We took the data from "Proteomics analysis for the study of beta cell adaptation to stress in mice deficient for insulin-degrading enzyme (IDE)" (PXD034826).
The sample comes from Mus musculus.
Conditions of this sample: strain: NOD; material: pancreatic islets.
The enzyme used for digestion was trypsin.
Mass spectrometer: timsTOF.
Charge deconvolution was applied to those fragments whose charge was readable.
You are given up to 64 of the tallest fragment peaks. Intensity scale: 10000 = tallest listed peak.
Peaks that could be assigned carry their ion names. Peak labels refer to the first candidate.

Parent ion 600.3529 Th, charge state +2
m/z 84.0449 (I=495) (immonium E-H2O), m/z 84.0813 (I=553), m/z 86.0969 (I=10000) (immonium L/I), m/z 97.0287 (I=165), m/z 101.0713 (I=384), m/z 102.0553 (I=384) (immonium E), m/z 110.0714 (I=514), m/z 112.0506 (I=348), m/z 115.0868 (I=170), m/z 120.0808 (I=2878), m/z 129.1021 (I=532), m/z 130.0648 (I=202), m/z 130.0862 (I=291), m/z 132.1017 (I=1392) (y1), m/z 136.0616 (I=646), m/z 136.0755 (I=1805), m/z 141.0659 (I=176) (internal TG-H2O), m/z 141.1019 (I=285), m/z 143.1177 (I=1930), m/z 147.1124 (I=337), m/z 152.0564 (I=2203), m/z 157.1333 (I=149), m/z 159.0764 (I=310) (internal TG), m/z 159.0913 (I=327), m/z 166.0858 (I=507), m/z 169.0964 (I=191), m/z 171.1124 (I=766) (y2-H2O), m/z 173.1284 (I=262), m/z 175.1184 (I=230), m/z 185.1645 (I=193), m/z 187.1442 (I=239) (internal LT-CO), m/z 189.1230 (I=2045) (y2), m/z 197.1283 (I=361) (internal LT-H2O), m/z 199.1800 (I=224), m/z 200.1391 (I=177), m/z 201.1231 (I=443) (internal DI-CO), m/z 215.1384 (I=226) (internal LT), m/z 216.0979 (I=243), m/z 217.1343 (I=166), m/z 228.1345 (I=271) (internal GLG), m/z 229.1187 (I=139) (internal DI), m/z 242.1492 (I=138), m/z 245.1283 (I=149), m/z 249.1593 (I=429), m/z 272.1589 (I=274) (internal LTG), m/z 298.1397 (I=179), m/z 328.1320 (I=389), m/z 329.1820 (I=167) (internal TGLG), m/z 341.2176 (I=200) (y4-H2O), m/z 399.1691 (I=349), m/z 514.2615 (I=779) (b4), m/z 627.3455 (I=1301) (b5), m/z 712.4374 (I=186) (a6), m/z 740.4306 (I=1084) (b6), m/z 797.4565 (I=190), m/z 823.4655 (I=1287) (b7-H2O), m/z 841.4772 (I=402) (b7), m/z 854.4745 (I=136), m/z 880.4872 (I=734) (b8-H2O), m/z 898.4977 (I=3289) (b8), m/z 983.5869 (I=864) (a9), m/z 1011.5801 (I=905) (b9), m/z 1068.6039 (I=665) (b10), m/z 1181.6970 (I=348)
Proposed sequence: RLEDILTGLGL (0.99)
Modifications: none | Calculated mass: 1198.6921 Da | Precursor error: -0.7 ppm | Intensity explained: 62% | Bond coverage: 7 of 10 | Protein: Haloacid dehalogenase-like hydrolase domain-containing protein 3 (Hdhd3, Q9CYW4) | Location: 140-150 | Observed mass: 1198.691 Da | Specificity: one end was not made by the enzyme | Residues whose order the peaks leave open: R1-D4